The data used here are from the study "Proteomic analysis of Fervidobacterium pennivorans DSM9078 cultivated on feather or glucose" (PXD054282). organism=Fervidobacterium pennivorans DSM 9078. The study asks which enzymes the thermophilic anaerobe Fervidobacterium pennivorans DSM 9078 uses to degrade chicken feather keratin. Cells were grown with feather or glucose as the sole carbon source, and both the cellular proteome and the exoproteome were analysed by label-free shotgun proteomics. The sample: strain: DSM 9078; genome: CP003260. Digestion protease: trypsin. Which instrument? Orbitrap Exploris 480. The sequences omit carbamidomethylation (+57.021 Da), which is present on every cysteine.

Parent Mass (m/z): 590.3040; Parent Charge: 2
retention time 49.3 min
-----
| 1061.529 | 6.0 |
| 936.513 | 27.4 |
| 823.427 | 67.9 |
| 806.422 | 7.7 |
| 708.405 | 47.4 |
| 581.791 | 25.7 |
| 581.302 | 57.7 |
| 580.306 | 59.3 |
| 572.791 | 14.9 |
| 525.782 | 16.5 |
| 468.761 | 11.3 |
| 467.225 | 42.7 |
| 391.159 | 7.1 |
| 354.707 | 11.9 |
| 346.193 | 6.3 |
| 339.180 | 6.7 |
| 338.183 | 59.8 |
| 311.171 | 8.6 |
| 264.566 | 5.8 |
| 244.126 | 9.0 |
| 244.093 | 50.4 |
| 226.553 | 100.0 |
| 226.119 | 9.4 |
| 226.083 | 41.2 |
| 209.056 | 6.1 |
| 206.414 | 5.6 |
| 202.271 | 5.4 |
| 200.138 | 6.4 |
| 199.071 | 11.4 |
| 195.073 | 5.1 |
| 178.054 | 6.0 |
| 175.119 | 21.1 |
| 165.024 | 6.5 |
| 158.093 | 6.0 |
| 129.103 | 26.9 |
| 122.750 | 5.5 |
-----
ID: ENLDKLEYR
ID confidence: 0.99
Other possibilities: -
Theoretical neutral mass: 1178.5932 Da; Mass error: +0.3 ppm; Observed mass: 1178.593 Da
Assigned peaks: 158.093 -> y1-NH3 | 175.119 -> y1 | 226.083 -> b2-H2O | 244.093 -> b2 | 338.183 -> y2 | 346.193 -> y5-NH3^2+ | 354.707 -> y5^2+ | 467.225 -> y3 | 468.761 -> y7^2+ | 525.782 -> y8^2+ | 580.306 -> y4 | 581.302 -> precursor-H2O^2+ | 581.791 -> precursor-NH3^2+ | 708.405 -> y5 | 823.427 -> y6 | 936.513 -> y7